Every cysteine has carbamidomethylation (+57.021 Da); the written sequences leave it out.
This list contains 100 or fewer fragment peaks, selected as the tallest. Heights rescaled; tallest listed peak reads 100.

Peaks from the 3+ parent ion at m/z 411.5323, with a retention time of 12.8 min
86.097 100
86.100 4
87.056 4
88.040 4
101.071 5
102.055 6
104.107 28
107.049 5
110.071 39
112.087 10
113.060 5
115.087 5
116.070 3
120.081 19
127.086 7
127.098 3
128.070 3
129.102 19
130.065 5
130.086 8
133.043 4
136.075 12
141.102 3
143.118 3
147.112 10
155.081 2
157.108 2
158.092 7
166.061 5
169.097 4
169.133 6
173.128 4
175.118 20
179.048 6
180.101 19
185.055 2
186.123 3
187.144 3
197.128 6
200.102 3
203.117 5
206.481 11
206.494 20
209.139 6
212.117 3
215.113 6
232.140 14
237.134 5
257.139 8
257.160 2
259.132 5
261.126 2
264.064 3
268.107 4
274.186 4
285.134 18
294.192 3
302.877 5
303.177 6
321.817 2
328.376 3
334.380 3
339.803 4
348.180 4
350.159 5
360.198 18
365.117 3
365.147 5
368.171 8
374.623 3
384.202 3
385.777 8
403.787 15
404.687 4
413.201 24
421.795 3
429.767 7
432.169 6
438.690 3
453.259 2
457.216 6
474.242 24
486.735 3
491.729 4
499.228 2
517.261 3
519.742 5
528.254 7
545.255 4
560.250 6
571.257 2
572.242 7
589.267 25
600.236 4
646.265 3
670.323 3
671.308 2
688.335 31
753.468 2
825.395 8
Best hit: LM(ox)FHVDNGAGR
Match probability: 0.99
Other candidates: nothing close
Modifications: oxidation on M2; Formula: C52H81N17O16S; Theoretical neutral mass: 1231.5768 Da; Bond coverage: 10 of 10; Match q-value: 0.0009; Protein: Laminin subunit alpha-2 (Lama2, Q60675); Taxon: Mus musculus; Order not shown by the fragments: none
Peaks accounted for: immonium L/I (86.097) | immonium N (87.056) | immonium D (88.040) | immonium H (110.071) | immonium R-NH3 (112.087) | immonium F (120.081) | y1-H2O (157.108) | y1-NH3 (158.092) | y1 (175.118) | b2-CH4SO (197.128) | HV-CO internal (209.139) | y2-NH3 (215.113) | y2 (232.140) | HV internal (237.134) | FH-CO internal (257.139) | b2 (261.126) | FH internal (285.134) | y3 (303.177) | y4 (360.198) | FHV internal (384.202) | y8-NH3++ (404.687) | y8++ (413.201) | M(ox)FH internal (432.169) | y5-NH3 (457.216) | y5 (474.242) | y9++ (486.735) | FHVD internal (499.228) | a4 (517.261) | y10-CH4SO++ (528.254) | b4 (545.255) | y10++ (560.250) | y6-H2O (571.257) | y6-NH3 (572.242) | y6 (589.267) | y7-H2O (670.323) | y7-NH3 (671.308) | y7 (688.335) | y8 (825.395)

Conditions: The origin of the sample is Mus musculus. Experimental condition: treatment: anti-MCCA antibody pull-down. Enzymatic digestion was performed using trypsin. Recorded with HCD fragmentation (instrument: Q Exactive).